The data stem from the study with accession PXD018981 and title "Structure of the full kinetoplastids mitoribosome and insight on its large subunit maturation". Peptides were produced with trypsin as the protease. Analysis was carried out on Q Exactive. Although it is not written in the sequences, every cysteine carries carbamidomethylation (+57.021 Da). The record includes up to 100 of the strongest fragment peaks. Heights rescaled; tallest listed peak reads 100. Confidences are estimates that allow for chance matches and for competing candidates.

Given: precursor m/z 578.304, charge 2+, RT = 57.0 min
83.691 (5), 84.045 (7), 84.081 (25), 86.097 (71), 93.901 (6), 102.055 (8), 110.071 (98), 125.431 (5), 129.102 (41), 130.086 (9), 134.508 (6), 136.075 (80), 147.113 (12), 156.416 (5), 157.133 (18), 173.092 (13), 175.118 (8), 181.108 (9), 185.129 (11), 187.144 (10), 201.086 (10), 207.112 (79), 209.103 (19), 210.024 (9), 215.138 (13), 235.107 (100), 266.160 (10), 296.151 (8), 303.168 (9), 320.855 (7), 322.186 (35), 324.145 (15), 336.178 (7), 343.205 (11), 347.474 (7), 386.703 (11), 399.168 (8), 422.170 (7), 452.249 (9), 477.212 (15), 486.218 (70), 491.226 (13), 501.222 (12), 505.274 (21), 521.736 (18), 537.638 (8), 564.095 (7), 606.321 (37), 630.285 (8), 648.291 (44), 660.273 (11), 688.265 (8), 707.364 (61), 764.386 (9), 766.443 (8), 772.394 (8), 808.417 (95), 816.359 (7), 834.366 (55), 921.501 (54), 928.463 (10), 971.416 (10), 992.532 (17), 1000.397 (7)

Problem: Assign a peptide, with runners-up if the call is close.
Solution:
- YALTTTTGATR | 99%

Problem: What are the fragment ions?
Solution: 86.10 [immonium L/I] | 136.08 [immonium Y] | 157.13 [internal AL-CO] | 173.09 [internal AT] | 175.12 [y(1)+] | 185.13 [internal AL] | 187.14 [internal LT-CO] | 207.11 [a(2)+] | 215.14 [internal LT] | 235.11 [b(2)+] | 452.25 [y(9)-H2O++] | 505.27 [y(5)+] | 606.32 [y(6)+] | 707.36 [y(7)+] | 808.42 [y(8)+] | 921.50 [y(9)+] | 992.53 [y(10)+]

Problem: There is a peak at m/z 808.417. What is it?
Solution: The peak at m/z 808.417 comes from y(8)+, that is, the last 8 residues (TTTTGATR), charge 1+.

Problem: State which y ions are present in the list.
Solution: y1, y5, y6, y7, y8, y9 and y10.

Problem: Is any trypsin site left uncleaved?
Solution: Zero.